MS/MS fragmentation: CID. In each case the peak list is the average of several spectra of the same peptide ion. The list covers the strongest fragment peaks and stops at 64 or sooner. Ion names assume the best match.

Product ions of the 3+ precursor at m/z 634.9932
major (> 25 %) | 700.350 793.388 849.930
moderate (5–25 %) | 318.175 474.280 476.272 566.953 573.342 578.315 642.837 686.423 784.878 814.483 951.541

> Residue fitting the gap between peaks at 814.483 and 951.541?
The gap is 137.058, which matches histidine (H), residue mass 137.059.

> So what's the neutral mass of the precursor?
Neutral mass: 1901.958 Da; formula: (m/z − 1.00728) × 3.

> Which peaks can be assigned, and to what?
mz,ion
318.18,b3
474.28,y3
476.27,y7++
566.95,y13+++
573.34,y4
578.32,y9++
642.84,y10++
686.42,y5
700.35,y11++
784.88,y12-NH3++
793.39,y12++
814.48,y6
849.93,y13++
951.54,y7

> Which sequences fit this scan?
  GFLWDEGFHQLVIWR (prob. 99%)